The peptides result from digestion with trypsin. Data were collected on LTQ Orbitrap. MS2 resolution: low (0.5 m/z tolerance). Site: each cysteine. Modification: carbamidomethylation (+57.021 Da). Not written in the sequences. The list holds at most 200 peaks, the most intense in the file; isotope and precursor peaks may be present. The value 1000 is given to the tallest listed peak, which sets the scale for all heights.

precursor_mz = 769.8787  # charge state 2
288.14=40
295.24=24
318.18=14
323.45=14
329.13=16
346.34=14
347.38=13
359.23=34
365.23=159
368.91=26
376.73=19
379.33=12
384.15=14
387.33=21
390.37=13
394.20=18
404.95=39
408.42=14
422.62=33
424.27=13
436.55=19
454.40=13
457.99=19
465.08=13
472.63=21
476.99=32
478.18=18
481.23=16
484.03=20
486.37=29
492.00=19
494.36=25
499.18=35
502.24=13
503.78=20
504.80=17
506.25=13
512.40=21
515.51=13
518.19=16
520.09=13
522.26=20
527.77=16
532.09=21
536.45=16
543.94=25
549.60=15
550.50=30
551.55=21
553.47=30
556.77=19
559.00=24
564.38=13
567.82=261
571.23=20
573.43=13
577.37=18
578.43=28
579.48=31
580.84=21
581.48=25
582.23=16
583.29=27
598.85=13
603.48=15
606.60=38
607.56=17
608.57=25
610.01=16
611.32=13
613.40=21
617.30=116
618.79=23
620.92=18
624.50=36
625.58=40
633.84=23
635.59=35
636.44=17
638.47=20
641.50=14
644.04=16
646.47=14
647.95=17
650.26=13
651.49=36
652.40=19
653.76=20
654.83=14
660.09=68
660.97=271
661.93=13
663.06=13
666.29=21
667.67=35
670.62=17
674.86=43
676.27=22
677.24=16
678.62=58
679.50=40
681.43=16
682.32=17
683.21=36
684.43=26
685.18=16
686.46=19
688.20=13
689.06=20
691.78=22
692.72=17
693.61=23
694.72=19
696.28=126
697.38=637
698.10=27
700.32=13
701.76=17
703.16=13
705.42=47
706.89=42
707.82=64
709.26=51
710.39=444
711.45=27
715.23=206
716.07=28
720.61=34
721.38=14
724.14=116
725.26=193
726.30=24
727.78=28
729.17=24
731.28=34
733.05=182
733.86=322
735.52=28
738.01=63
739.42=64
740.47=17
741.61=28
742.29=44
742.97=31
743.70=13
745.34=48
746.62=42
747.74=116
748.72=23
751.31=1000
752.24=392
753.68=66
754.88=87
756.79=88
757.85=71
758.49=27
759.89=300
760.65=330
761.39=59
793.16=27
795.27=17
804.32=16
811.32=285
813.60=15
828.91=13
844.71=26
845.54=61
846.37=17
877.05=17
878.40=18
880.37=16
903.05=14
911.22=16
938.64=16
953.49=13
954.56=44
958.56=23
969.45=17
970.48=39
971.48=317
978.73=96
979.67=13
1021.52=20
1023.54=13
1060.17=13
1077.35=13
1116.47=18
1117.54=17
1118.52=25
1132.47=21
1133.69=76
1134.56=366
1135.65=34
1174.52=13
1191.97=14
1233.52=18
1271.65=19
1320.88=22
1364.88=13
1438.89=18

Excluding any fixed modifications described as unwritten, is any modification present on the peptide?
Yes, modified as follows: a heavy SILAC label on K10 and a heavy SILAC label on R13.

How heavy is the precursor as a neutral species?
1537.743 Da, which is the difference m/z − 1.00728 multiplied by 2.

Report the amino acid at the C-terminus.
Arginine (R).

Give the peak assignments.
288.14 b(3)-18; 365.23 y(3); 567.82 y(9)^2; 613.40 y(5); 617.30 y(10)^2; 660.97 y(11)^2; 710.39 y(6); 711.45 y(6) M+1; 760.65 precursor-18^2; 811.32 b(7)-18 or y(7); 971.48 y(8); 1134.56 y(9); 1135.65 y(9) M+1

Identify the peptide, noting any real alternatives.
SMSVYCTPNK(+6)PSR(+6) (confidence 99%)

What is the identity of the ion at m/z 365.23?
m/z 365.23 is assigned as y(3), that is, the last 3 residues (PSR), charge 1+.

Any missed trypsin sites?
There are none.